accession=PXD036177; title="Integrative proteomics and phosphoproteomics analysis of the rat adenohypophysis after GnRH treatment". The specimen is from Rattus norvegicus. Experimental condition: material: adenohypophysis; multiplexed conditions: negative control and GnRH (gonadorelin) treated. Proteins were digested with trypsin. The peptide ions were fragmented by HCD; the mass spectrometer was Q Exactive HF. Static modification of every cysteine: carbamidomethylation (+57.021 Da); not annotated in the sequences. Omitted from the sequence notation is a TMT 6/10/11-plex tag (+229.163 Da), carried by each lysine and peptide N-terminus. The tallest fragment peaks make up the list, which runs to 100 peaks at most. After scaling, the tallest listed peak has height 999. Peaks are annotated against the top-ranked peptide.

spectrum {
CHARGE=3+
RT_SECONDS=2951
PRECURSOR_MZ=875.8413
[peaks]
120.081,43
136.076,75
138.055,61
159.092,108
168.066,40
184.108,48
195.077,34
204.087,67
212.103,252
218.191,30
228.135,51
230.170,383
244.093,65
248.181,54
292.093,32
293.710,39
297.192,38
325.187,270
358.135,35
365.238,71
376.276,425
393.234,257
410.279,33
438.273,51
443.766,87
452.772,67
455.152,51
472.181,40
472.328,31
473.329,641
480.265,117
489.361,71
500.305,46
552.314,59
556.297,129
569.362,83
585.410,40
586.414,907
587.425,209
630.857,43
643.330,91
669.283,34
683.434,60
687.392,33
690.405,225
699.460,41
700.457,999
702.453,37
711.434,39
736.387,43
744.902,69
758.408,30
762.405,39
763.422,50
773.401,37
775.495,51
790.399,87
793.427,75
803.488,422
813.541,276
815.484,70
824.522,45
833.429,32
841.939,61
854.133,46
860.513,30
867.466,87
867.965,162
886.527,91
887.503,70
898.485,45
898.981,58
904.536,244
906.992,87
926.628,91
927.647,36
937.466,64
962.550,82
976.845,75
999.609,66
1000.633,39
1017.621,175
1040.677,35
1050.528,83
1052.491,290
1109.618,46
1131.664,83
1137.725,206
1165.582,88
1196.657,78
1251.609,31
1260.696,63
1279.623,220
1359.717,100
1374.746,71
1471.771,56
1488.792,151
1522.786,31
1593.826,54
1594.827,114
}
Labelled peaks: 376.276 -> y1 +K, 489.361 -> y2 +I, 586.414 -> y3 +P, 293.710 -> y3^2, 700.457 -> y4 +N, 813.541 -> y5 +I, 926.628 -> y6 +L, 1040.677 -> y7 +N, 1137.725 -> y8 +P, 569.362 -> y8^2, 393.234 -> b1 +Y, 480.265 -> b2 +S, 690.405 -> b4 +PL, 803.488 -> b5 +I, 904.536 -> b6 +T, 1017.621 -> b7 +I, 1131.664 -> b8 +N, 1260.696 -> b9 +E, 1374.746 -> b10 +N, 1488.792 -> b11 +N, 683.434 -> y4-NH3, 886.527 -> b6-H2O, 999.609 -> b7-H2O, 1471.771 -> b11-NH3, 365.238 -> a1, 775.495 -> a5, 184.108 -> int(NP-CO), 212.103 -> int(NP), 228.135 -> int(IN), 244.093 -> int(NE), 325.187 -> int(PNL), 358.135 -> int(NEN), 438.273 -> int(PNLI), 472.181 -> int(NENN), 552.314 -> int(PNLIN), 136.076 -> Imm-Y, 230.170 -> intact tag
First choice: YSPLITINENNPNLINPIK [almost certain]
Modifications: only the fixed ones
Elemental formula: C114[13C]8H199N27[15N]2O34
Theoretical neutral mass: 2624.4943 Da
Mass error: +2.9 ppm
Intensity explained: 58%
Bond coverage: 17 of 18
Neutral mass: 2624.502 Da
Another precursor seems to contribute: YYSFFDLNPK, charge 2, m/z 876.48; its peaks: 473.329 -> y2, 556.297 -> b2, 643.330 -> b3, 790.399 -> b4, 815.484 -> y5, 937.466 -> b5, 962.550 -> y6, 1052.491 -> b6, 1109.618 -> y7, 1165.582 -> b7, 1196.657 -> y8, 1279.623 -> b8, 1359.717 -> y9